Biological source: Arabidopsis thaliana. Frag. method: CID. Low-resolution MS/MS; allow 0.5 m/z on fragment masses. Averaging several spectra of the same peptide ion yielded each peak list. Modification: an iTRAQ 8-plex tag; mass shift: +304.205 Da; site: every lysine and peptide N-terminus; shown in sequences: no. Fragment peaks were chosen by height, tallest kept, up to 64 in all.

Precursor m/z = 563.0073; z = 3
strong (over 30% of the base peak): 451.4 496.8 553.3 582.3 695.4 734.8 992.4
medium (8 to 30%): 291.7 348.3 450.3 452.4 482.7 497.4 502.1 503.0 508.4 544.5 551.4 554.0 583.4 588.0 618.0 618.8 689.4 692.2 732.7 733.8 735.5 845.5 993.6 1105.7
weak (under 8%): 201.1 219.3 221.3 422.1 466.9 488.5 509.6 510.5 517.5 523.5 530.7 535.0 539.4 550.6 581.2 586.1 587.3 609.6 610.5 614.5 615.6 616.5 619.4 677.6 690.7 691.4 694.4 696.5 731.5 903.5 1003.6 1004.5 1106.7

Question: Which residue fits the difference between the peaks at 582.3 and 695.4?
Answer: Gap: 113.1 | Match: leucine or isoleucine (L/I) | Residue mass: 113.1

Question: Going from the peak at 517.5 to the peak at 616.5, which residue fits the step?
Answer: The match is valine (V): gap 99.0, residue mass 99.1.

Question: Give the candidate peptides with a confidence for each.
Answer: LVVDNFLMK (near certain)

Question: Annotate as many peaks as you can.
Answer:
291.7,y2(2+)
348.3,y3(2+)
422.1,y4(2+)
451.4,y1
452.4,y1 13C
496.8,b6(2+)
517.5,b2
544.5,b7-H2O(2+)
553.3,b7(2+)
582.3,y2
583.4,y2 13C
586.1,y7(2+)
616.5,b3
618.8,b8(2+)
695.4,y3
696.5,y3 13C
731.5,b4
845.5,b5
992.4,b6
993.6,b6 13C
1105.7,b7
1106.7,b7 13C

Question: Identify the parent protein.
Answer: Isopentenyl-diphosphate Delta-isomerase I, chloroplastic (IPP1, Q38929), residues 261 to 269 (other genes whose proteins hold it: 1).

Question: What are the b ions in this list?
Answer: b2, b3, b4, b5, b6, b7 and b8.

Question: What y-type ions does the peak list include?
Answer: y1, y2, y3, y4 and y7.